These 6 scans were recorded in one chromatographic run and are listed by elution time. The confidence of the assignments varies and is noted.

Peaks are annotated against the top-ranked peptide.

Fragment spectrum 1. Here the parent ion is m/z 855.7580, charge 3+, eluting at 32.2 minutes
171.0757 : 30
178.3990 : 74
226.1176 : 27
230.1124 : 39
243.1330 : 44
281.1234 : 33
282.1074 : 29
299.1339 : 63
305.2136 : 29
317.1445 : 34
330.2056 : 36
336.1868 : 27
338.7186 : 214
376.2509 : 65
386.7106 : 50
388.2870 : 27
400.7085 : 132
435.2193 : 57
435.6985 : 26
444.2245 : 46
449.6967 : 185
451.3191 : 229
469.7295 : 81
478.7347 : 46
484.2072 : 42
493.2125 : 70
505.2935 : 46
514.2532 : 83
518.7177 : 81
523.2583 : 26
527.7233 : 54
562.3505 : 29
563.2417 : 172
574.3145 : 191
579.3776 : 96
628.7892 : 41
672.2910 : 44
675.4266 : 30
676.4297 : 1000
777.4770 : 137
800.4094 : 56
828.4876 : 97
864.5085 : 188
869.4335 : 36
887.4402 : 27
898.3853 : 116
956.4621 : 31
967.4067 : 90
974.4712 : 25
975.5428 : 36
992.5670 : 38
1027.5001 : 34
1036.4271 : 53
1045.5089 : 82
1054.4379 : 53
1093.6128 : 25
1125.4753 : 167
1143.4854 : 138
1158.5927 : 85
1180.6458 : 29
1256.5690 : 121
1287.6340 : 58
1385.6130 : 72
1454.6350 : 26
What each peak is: 451.3191 = y1; 579.3776 = y2; 676.4297 = y3; 338.7186 = y3 2+; 777.4770 = y4; 864.5085 = y5; 992.5670 = y6; 1093.6128 = y7; 1180.6458 = y8; 376.2509 = b1; 505.2935 = b2; 672.2910 = b3; 898.3853 = b5; 1143.4854 = b8; 1256.5690 = b9; 1385.6130 = b10; 562.3505 = y2-NH3; 330.2056 = y3-NH3 2+; 975.5428 = y6-NH3; 574.3145 = b3-H3PO4; 800.4094 = b5-H3PO4; 887.4402 = b6-H3PO4; 967.4067 = b6-H2O; 974.4712 = b7-H3PO4; 1054.4379 = b7-H2O; 1045.5089 = b8-H3PO4; 1125.4753 = b8-H2O; 1158.5927 = b9-H3PO4; 1287.6340 = b10-H3PO4; 1454.6350 = b11-H2O; 226.1176 = internal-PQ; 230.1124 = internal-TQ; 243.1330 = internal-IE; 299.1339 = internal-STQ-H2O; 317.1445 = internal-STQ; 305.2136 = cleaved tag
Candidates:
1. [TMTpro]-AES[Phospho]PESSAIESTQSTPQK[TMTpro], probability 99%
Calculated mass: 2564.2504 Da; From protein: Sister chromatid cohesion protein PDS5 homolog B (PDS5B, Q9NTI5)

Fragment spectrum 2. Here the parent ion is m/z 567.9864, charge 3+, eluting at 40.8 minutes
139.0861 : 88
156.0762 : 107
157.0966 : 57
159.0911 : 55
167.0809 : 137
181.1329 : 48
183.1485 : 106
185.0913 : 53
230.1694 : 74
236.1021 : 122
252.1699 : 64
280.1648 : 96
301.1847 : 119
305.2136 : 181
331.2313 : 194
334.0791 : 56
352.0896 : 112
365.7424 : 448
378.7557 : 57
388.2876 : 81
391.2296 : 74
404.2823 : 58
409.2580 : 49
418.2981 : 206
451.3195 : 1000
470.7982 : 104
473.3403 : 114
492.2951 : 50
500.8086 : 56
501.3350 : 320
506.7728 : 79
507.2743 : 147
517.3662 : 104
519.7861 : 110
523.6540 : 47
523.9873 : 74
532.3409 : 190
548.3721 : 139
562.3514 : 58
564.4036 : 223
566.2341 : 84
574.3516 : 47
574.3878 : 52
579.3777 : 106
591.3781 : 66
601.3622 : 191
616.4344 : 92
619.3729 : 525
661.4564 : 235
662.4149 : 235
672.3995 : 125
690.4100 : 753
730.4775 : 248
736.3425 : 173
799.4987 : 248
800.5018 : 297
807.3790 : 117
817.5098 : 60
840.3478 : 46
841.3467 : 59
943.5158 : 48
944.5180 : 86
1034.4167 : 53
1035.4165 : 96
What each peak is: 451.3195 = y1; 564.4036 = y2; 661.4564 = y3; 331.2313 = y3 2+; 506.7728 = y6 2+; 418.2981 = b1; 532.3409 = b2; 619.3729 = b3; 690.4100 = b4; 730.4775 = y4-H3PO4; 365.7424 = y4-H3PO4 2+; 817.5098 = y5-H3PO4; 409.2580 = y5-H3PO4 2+; 601.3622 = b3-H2O; 672.3995 = b4-H2O; 943.5158 = b7-H3PO4; 591.3781 = a3; 662.4149 = a4; 157.0966 = internal-PS-CO; 167.0809 = internal-PS-H2O; 185.0913 = internal-PS; 334.0791 = internal-PSS[Phospho]-H2O; 352.0896 = internal-PSS[Phospho]; 305.2136 = cleaved tag
Candidates:
1. [TMTpro]-INSAPSS[Phospho]PIK[TMTpro], probability 95%
Calculated mass: 1700.9359 Da; From protein: Transcription factor E2F8 (E2F8, A0AVK6)

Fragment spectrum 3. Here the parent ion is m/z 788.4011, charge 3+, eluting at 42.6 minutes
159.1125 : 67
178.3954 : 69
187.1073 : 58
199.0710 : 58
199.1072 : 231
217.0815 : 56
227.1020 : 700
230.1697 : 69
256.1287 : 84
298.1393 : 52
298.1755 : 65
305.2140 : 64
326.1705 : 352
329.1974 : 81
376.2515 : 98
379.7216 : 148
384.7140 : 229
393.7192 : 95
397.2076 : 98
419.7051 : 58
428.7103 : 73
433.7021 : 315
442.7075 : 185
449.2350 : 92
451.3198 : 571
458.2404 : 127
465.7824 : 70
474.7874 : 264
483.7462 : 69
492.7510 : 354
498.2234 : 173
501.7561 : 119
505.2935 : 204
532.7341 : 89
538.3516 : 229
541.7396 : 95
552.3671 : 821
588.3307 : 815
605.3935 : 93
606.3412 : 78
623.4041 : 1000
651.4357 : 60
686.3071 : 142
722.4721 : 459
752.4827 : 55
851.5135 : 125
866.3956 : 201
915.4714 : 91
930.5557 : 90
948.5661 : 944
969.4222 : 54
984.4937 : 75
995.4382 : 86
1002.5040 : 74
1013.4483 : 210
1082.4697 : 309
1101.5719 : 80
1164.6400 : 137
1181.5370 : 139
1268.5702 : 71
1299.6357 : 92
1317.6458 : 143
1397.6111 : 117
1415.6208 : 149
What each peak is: 451.3198 = y1; 552.3671 = y2; 623.4041 = y3; 722.4721 = y4; 851.5135 = y5; 948.5661 = y6; 474.7874 = y6 2+; 1164.6400 = y8; 376.2515 = b1; 505.2935 = b2; 686.3071 = b3; 1013.4483 = b6; 1415.6208 = b10; 605.3935 = y3-H2O; 930.5557 = y6-H2O; 465.7824 = y6-H2O 2+; 588.3307 = b3-H3PO4; 866.3956 = b5-H2O; 915.4714 = b6-H3PO4; 995.4382 = b6-H2O; 1002.5040 = b7-H3PO4; 1082.4697 = b7-H2O; 1101.5719 = b8-H3PO4; 1181.5370 = b8-H2O; 1268.5702 = b9-H2O; 1317.6458 = b10-H3PO4; 1397.6111 = b10-H2O; 159.1125 = internal-SV-CO; 187.1073 = internal-SV; 199.0710 = internal-ES-H2O; 199.1072 = internal-PT; 217.0815 = internal-ES; 227.1020 = internal-EP; 326.1705 = internal-PEV; 397.2076 = internal-PEVA; 305.2140 = cleaved tag
Candidates:
1. [TMTpro]-AET[Phospho]PTESVSEPEVATK[TMTpro], probability 99%
Calculated mass: 2362.1802 Da; From protein: DNA ligase 1 (LIG1, P18858)

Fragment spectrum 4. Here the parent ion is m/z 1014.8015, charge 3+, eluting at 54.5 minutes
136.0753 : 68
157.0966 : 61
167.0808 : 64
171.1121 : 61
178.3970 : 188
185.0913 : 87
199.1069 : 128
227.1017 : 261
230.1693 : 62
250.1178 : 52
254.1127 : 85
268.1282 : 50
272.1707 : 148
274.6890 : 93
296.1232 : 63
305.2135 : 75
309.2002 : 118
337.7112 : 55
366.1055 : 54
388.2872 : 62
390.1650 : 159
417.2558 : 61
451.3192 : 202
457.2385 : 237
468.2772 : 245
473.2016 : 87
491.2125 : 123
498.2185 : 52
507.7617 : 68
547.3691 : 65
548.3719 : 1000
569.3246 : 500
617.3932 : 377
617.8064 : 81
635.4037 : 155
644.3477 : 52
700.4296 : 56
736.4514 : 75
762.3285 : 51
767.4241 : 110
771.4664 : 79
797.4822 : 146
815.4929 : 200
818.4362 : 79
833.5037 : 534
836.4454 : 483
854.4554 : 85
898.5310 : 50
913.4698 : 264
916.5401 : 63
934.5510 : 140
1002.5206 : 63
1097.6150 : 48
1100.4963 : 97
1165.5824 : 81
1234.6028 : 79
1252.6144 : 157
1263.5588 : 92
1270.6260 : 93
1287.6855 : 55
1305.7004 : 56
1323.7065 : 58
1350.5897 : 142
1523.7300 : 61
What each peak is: 451.3192 = y1; 548.3719 = y2; 274.6890 = y2 2+; 635.4037 = y3; 736.4514 = y4; 833.5037 = y5; 417.2558 = y5 2+; 934.5510 = y6; 1097.6150 = y7; 1323.7065 = y9; 468.2772 = b1; 569.3246 = b2; 767.4241 = b4; 617.3932 = y3-H2O; 309.2002 = y3-H2O 2+; 815.4929 = y5-H2O; 916.5401 = y6-H2O; 1305.7004 = y9-H2O; 836.4454 = b5-H3PO4; 1100.4963 = b7-H2O; 1263.5588 = b8-H2O; 1270.6260 = b9-H3PO4; 1350.5897 = b9-H2O; 157.0966 = internal-PS-CO; 167.0808 = internal-PS-H2O; 171.1121 = internal-TP-CO; 185.0913 = internal-PS; 199.1069 = internal-TP; 227.1017 = internal-PE; 366.1055 = internal-PTS[Phospho]; 390.1650 = internal-PEY; 491.2125 = internal-PEYT; 136.0753 = imm Y; 305.2135 = cleaved tag
Candidates:
1. [TMTpro]-YTPTS[Phospho]PSYSPSS[Phospho]PEYTPTSPK[TMTpro], probability 40%
2. [TMTpro]-YTPTS[Phospho]PS[Phospho]YSPSSPEYTPTSPK[TMTpro], probability 20%
3. [TMTpro]-YTPTS[Phospho]PSYS[Phospho]PSSPEYTPTSPK[TMTpro], probability 15%
4. [TMTpro]-YTPTS[Phospho]PSYSPS[Phospho]SPEYTPTSPK[TMTpro], probability 10%
Same sequence; the site is what is uncertain.
From protein: DNA-directed RNA polymerase II subunit RPB1 (POLR2A, P24928)

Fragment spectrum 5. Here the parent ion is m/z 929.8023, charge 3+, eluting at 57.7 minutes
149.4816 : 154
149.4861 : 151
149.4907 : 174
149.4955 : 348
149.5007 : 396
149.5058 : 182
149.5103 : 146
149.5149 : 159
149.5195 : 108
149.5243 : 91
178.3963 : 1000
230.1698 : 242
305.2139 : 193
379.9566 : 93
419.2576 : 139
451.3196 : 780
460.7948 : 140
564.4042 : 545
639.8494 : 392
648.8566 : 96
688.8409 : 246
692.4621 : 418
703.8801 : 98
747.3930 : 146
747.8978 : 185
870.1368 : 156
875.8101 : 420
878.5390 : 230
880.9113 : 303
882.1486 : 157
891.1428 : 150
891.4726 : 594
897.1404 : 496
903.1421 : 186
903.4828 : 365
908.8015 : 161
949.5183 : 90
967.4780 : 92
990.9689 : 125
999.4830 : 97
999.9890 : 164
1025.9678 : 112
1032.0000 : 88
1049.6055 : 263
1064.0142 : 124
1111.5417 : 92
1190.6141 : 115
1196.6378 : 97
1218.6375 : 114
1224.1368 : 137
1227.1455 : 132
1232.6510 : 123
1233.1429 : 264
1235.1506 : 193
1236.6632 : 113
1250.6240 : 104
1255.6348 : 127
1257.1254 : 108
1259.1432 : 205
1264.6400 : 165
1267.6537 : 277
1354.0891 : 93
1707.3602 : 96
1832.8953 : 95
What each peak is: 451.3196 = y1; 564.4042 = y2; 692.4621 = y3; 878.5390 = y4; 1049.6055 = y6; 1196.6378 = y7; 419.2576 = b1; 688.8409 = b6 2+; 460.7948 = b3-H3PO4 2+; 639.8494 = b6-H3PO4 2+; 703.8801 = b7-H3PO4 2+; 747.3930 = b8-H3PO4 2+; 999.4830 = b12-H3PO4 2+; 897.1404 = p-H3PO4 3+; 305.2139 = cleaved tag; 747.8978 = b8-H3PO4 2+ isotope; 999.9890 = b12-H3PO4 2+ isotope
Candidates:
1. [TMTpro]-NK[TMTpro]S[Phospho]NEDQSM[Oxidation]GNWQIK[TMTpro], probability 99%
Calculated mass: 2786.3880 Da; From protein: Prelamin-A/C (LMNA, P02545)

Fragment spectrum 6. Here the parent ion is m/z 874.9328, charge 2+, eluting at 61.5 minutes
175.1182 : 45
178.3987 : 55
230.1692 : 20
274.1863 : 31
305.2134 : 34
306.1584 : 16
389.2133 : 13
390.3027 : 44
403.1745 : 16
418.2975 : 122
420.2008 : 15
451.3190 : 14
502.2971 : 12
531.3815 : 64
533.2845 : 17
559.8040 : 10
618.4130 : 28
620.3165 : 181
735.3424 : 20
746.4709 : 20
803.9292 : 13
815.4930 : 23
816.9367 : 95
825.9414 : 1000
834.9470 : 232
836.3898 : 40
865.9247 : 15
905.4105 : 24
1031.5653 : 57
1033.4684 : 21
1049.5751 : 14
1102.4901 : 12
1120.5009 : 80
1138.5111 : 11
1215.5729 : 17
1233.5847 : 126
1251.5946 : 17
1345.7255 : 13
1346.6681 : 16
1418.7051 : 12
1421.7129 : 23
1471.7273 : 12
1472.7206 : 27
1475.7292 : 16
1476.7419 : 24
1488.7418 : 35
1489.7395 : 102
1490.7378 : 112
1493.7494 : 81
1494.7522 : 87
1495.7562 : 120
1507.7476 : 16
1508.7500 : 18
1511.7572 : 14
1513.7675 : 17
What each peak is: 175.1182 = y1; 306.1584 = y2; 420.2008 = y3; 533.2845 = y4; 620.3165 = y5; 735.3424 = y6; 836.3898 = y7; 418.2975 = b1; 531.3815 = b2; 618.4130 = b3; 746.4709 = b4; 403.1745 = y3-NH3; 905.4105 = y8-H3PO4; 1033.4684 = y9-H3PO4; 1120.5009 = y10-H3PO4; 1233.5847 = y11-H3PO4; 815.4930 = b5-H3PO4; 1031.5653 = b7-H3PO4; 1345.7255 = b10-H3PO4; 390.3027 = a1; 825.9414 = p-H3PO4 2+; 865.9247 = p-H2O 2+; 305.2134 = cleaved tag
Candidates:
1. [TMTpro]-ILSQS[Phospho]TDSLNMR, probability 98%
Calculated mass: 1747.8500 Da; From protein: Rho guanine nucleotide exchange factor 2 (ARHGEF2, Q92974)

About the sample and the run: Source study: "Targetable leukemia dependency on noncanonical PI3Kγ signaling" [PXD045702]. Organism: Homo sapiens. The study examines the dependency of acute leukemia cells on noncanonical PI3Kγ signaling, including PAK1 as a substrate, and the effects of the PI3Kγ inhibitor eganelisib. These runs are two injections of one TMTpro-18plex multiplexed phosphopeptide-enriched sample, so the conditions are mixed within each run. The sample: extract: phosphopeptide enrichment (Fe-NTA). Cleavage enzyme: trypsin. How were the spectra acquired? On Orbitrap Fusion Lumos, using HCD.